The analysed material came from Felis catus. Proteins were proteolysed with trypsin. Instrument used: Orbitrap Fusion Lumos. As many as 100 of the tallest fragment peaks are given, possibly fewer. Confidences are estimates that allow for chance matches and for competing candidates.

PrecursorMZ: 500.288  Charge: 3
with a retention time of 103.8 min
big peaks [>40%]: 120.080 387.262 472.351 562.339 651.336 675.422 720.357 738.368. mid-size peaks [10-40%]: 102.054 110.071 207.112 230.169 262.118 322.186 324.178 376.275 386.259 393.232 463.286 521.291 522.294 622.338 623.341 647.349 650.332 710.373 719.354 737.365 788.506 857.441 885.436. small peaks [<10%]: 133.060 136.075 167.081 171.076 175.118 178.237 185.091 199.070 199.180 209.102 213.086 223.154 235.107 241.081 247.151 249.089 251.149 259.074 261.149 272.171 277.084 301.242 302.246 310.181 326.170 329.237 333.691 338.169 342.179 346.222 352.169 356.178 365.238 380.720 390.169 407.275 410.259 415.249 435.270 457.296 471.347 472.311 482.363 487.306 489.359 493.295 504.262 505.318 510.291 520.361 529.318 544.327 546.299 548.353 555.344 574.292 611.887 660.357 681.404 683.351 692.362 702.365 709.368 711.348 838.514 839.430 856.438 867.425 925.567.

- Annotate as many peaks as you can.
  376.28 y1 +K(tmt) | 505.32 y2 +E | 562.34 y3 +G | 675.42 y4 +L | 788.51 y5 +L | 925.57 y6 +H | 463.29 y6(2+) | 555.34 y8(2+) +LA | 611.89 y9(2+) +L | 277.08 b2 +M(ox)E | 390.17 b3 +L | 574.29 b5 +LA | 711.35 b6 +H | 356.18 b6(2+) | 487.31 y2-H2O | 544.33 y3-H2O | 213.09 b2-CH4SO | 259.07 b2-H2O | 326.17 b3-CH4SO | 510.29 b5-CH4SO | 647.35 b6-CH4SO | 249.09 a2 | 683.35 a6 | 322.19 internal LAH | 435.27 internal LLAH | 102.05 E immonium | 110.07 H immonium | 230.17 cleaved tag

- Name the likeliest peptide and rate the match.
  M(ox)ELLAHLLGEK(tmt)
Estimated confidence: 99%

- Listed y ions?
  y1, y2, y3, y4, y5, y6, y8 and y9.